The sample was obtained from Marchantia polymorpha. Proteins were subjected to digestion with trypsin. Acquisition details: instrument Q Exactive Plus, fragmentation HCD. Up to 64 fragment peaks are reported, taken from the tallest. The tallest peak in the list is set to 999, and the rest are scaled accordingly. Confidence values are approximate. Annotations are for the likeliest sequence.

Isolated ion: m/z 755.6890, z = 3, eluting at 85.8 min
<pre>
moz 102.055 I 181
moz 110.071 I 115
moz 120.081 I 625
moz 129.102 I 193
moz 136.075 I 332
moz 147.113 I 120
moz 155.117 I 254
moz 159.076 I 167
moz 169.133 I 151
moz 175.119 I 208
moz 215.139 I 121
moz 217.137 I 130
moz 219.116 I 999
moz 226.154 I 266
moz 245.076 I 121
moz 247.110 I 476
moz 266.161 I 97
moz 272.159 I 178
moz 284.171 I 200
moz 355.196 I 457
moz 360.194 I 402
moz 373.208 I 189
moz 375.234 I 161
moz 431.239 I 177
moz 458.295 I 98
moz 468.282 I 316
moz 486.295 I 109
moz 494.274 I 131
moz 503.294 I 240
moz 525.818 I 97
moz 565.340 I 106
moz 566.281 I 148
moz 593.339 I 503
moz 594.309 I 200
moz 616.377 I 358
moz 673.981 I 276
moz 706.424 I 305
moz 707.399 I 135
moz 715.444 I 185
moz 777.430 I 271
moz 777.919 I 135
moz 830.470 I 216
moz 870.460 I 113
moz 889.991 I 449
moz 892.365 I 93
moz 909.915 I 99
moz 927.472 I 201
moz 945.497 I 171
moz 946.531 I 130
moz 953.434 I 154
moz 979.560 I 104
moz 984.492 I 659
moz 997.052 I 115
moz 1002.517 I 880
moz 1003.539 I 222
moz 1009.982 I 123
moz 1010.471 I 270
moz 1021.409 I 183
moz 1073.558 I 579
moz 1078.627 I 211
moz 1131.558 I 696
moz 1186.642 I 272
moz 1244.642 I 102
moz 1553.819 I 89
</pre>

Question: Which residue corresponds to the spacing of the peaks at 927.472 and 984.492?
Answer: The spacing of 57.020 matches glycine (G), whose residue mass is 57.021.

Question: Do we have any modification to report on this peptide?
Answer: Yes. To be listed: oxidation on M1.

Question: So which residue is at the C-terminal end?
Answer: K = lysine.

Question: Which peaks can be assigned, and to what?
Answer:
  147.113 y1
  284.171 y2
  431.239 y3
  594.309 y4
  927.472 y7
  984.492 y8
  1131.558 y9
  566.281 y9++
  1244.642 y10
  909.915 y16++
  953.434 y17++
  1009.982 y18++
  247.110 b2
  360.194 b3
  892.365 b9
  1021.409 b10
  129.102 y1-H2O
  266.161 y2-H2O
  219.116 a2
  102.055 imm E
  110.071 imm H
  120.081 imm F
  136.075 imm Y

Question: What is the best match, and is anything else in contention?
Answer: M(ox)VLSGEGSDEIFGGYLYFHK [99%]
Apparently also in the isolation window: TGLTIPKPNGVLAGDDVLQSIR, 3+, precursor 755.43. Ions: b2 159.076, y1 175.119, b3 272.159, b4 373.208, y3 375.234, b5 486.295, y4 503.294, y5 616.377, y6 715.444, y7 830.470, y8 945.497, b10 979.560, y9 1002.517, y10 1073.558, b11 1078.627, y11 1186.642, y15 1553.819